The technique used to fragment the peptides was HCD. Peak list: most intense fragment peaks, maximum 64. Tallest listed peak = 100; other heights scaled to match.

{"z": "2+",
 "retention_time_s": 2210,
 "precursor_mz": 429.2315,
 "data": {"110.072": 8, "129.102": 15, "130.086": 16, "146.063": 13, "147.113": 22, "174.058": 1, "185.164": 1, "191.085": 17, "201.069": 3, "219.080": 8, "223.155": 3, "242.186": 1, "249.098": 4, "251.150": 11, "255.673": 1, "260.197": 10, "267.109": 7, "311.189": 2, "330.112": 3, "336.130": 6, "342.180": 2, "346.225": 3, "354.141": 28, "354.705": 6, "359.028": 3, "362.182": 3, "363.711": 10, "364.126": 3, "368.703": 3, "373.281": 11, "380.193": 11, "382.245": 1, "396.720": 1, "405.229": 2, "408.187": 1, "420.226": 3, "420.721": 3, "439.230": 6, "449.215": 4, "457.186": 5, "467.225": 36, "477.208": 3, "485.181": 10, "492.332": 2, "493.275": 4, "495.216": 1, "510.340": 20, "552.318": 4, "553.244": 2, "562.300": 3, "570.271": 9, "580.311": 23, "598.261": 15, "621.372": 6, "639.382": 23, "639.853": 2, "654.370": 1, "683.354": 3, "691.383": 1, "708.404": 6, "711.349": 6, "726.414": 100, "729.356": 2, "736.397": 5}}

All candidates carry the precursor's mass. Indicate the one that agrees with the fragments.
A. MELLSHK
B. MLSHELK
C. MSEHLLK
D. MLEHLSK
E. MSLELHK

Answer: C (MSEHLLK). Count of matched b and y ions: 4 for A, 6 for B, 12 for C, 4 for D and 6 for E.

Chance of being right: 99%
Peak assignments: 726.414 [y6]; 467.225 [int SEHL]; 354.141 [int SEH]; 639.382 [y5]; 147.113 [y1]; 510.340 [y4]; 191.085 [a2]; 130.086 [y1-NH3]; 598.261 [b5]; 129.102 [y1-H2O]; 380.193 [int EHL]; 251.150 [int HL]; 373.281 [y3]; 485.181 [b4]; 260.197 [y2]; 363.711 [y6^2+]; 570.271 [a5]; 219.080 [b2]; 110.072 [Imm-H]; 267.109 [int EH]; 336.130 [int SEH-H2O]; 708.404 [y6-H2O]; 354.705 [y6-H2O^2+]; 621.372 [y5-H2O]; 711.349 [b6]; 457.186 [a4]; 493.275 [int EHLL]; 249.098 [int EH-H2O]; 223.155 [int HL-CO]; 362.182 [int EHL-H2O]; 420.721 [prec-NH3^2+]; 201.069 [b2-H2O]; 683.354 [a6]; 420.226 [prec-H2O^2+]; 330.112 [b3-H2O]; 311.189 [y5-H2O^2+]; 492.332 [y4-H2O]; 242.186 [y2-H2O]; 255.673 [y4^2+]